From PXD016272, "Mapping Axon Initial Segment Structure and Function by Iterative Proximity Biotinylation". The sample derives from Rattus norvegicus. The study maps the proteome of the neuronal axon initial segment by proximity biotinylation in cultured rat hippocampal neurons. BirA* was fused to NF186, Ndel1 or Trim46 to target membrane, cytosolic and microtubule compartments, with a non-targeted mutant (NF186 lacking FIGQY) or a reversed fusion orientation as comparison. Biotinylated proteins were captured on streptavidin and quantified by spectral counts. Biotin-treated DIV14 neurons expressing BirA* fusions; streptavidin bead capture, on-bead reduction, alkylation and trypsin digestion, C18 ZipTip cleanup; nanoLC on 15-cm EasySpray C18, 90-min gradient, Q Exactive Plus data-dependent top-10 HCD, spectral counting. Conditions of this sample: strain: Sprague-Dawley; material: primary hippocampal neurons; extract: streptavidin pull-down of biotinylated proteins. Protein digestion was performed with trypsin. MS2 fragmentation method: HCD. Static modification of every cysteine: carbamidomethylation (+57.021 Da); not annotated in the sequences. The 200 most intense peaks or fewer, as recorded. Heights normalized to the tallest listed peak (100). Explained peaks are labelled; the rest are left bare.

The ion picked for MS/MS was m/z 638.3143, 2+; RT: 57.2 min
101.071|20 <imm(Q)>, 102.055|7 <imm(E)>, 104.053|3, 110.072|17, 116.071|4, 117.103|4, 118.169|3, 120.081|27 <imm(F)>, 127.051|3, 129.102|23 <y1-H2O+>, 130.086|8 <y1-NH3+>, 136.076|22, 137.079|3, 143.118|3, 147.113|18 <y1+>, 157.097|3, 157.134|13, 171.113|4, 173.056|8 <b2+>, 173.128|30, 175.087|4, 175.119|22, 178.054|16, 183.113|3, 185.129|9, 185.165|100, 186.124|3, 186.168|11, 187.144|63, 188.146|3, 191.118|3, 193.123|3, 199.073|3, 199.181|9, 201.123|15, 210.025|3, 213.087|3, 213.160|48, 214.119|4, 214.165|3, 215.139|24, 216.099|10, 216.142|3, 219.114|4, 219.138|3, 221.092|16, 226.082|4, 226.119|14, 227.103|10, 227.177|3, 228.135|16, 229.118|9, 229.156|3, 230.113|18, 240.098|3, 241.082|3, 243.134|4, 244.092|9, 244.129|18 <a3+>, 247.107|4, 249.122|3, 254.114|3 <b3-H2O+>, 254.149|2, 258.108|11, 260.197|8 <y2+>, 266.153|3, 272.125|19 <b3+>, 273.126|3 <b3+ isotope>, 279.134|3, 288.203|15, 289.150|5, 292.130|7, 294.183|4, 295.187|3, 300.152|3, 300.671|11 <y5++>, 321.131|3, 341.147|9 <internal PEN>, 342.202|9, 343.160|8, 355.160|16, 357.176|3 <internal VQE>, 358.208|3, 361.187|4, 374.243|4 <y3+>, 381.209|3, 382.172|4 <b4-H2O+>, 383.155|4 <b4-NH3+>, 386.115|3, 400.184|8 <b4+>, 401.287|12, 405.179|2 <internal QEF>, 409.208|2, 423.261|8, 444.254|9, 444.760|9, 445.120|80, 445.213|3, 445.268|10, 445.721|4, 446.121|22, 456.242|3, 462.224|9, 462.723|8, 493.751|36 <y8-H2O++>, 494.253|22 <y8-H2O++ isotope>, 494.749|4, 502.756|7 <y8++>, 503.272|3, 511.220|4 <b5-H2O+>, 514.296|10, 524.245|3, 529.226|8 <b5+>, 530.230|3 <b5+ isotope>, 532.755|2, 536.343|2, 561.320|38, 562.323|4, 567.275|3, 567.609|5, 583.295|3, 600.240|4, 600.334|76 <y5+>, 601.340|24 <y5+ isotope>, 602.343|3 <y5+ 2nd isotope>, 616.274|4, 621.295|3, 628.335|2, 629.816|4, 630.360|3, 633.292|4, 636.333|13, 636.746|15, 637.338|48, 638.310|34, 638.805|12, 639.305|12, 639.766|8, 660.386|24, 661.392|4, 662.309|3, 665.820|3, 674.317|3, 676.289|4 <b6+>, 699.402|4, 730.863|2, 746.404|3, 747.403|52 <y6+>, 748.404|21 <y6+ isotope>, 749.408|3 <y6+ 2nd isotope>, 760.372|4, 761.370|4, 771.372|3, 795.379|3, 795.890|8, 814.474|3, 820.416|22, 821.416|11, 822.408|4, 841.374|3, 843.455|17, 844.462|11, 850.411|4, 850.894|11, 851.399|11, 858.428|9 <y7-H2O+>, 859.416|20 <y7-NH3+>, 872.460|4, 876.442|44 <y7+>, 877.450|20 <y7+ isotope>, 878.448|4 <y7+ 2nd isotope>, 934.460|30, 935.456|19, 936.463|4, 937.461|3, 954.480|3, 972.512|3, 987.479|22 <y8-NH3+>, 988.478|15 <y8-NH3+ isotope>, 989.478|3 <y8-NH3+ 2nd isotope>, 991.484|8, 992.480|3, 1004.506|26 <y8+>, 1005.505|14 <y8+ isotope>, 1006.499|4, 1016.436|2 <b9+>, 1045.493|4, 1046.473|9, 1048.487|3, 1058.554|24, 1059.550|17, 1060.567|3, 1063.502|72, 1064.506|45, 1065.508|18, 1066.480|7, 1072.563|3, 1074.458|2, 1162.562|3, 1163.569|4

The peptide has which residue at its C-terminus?
Lysine, symbol K.

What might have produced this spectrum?
1. N[Deamidated]GVQEFPENIK 99%

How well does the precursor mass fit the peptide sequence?
The error is -0.2 ppm relative to the theoretical m/z of 638.3144.

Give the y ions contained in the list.
y1, y2, y3, y5, y6, y7 and y8.